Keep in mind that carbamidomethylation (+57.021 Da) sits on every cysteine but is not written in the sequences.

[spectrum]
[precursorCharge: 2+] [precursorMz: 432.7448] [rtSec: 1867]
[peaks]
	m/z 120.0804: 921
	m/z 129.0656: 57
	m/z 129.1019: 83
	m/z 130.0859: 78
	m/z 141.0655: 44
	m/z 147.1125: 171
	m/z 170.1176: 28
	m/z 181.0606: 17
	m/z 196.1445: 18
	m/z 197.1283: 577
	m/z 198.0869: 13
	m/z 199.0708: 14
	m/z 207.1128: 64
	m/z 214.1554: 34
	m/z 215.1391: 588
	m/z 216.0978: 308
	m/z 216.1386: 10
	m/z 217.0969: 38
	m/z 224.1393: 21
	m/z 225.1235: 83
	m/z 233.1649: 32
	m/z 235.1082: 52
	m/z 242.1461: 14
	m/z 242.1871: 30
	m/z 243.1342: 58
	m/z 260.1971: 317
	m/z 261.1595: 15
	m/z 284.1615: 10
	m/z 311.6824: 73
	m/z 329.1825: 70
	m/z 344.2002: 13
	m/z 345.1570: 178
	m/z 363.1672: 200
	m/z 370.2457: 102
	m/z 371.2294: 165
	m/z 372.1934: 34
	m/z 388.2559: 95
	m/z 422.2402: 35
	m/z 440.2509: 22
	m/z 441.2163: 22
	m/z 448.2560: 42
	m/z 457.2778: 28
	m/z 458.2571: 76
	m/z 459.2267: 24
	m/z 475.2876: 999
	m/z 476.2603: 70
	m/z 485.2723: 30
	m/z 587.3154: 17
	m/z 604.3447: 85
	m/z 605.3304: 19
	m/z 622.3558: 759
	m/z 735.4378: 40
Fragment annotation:
  147.1125 y1 +K
  260.1971 y2 +I
  388.2559 y3 +Q
  475.2876 y4 +S
  622.3558 y5 +F
  311.6824 y5²⁺
  735.4378 y6 +L
  243.1342 b2 +EL
  129.1019 y1-H2O
  130.0859 y1-NH3
  242.1871 y2-H2O
  370.2457 y3-H2O
  371.2294 y3-NH3
  457.2778 y4-H2O
  458.2571 y4-NH3
  604.3447 y5-H2O
  605.3304 y5-NH3
  225.1235 b2-H2O
  372.1934 b3-H2O
  459.2267 b4-H2O
  215.1391 a2
  198.0869 internal SQ-H2O
  207.1128 internal FS-CO
  216.0978 internal SQ
  217.0969 internal FS-H2O
  233.1649 internal LF-CO
  235.1082 internal FS
  261.1595 internal LF
  329.1825 internal SQI
  345.1570 internal FSQ-H2O
  363.1672 internal FSQ
  120.0804 Imm-F
First choice: ELFSQIK [99%]
Modified residues: none | Elemental formula: C40H65N9O12 | Monoisotopic mass: 863.4753 Da | Precursor mass error: -0.3 ppm | Matched intensity: 84% | Bonds covered: 6 of 6 | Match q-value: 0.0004 | From protein: Thiol S-methyltransferase TMT1B (Tmt1b, Q9DD20) | Protein positions: 57-63 | Species: Mus musculus | Order not fixed by the main ion series: none

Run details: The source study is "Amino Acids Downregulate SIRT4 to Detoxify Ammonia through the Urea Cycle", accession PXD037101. Source organism: Mus musculus. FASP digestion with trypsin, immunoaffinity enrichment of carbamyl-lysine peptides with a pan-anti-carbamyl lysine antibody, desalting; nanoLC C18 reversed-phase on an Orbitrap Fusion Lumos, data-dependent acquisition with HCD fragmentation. Recorded for this sample: material: liver; extract: carbamyl-lysine peptide immunoenrichment. Peptides were generated by digestion with trypsin. Peptides were fragmented with HCD and the spectra were recorded on Orbitrap Fusion Lumos.